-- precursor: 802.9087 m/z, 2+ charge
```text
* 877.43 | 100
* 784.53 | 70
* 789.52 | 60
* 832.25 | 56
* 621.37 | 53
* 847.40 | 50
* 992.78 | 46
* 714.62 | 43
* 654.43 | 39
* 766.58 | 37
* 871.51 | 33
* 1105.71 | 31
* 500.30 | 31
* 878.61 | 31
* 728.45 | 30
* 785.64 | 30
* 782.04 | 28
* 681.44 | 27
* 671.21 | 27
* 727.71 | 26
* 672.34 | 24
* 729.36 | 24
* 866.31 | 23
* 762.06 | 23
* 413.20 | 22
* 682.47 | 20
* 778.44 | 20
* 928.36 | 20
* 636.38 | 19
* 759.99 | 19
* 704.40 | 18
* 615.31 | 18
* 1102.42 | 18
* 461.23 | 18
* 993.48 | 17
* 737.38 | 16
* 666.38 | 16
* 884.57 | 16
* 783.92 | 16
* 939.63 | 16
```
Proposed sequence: AVEAELDPVEYTLR [fair, 70%]; alternatively another sequence or form [speculative, 30%]
Peak assignments:
```text
* 877.43 | 100 = y7
* 784.53 | 70 = unassigned
* 789.52 | 60 = unassigned
* 832.25 | 56 = unassigned
* 621.37 | 53 = unassigned
* 847.40 | 50 = unassigned
* 992.78 | 46 = y8
* 714.62 | 43 = unassigned
* 654.43 | 39 = unassigned
* 766.58 | 37 = unassigned
* 871.51 | 33 = unassigned
* 1105.71 | 31 = y9
* 500.30 | 31 = b5
* 878.61 | 31 = y7 isotope
* 728.45 | 30 = b7
* 785.64 | 30 = unassigned
* 782.04 | 28 = unassigned
* 681.44 | 27 = y5
* 671.21 | 27 = unassigned
* 727.71 | 26 = unassigned
* 672.34 | 24 = unassigned
* 729.36 | 24 = unassigned
* 866.31 | 23 = unassigned
* 762.06 | 23 = unassigned
* 413.20 | 22 = unassigned
* 682.47 | 20 = unassigned
* 778.44 | 20 = unassigned
* 928.36 | 20 = unassigned
* 636.38 | 19 = unassigned
* 759.99 | 19 = unassigned
* 704.40 | 18 = unassigned
* 615.31 | 18 = unassigned
* 1102.42 | 18 = unassigned
* 461.23 | 18 = unassigned
* 993.48 | 17 = unassigned
* 737.38 | 16 = unassigned
* 666.38 | 16 = unassigned
* 884.57 | 16 = unassigned
* 783.92 | 16 = unassigned
* 939.63 | 16 = unassigned
```

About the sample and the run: The sample was taken from Homo sapiens. The proteins were cleaved with trypsin. MS/MS on LTQ Orbitrap Velos, fragmentation by CID. Low-resolution MS/MS; allow 0.5 m/z on fragment masses.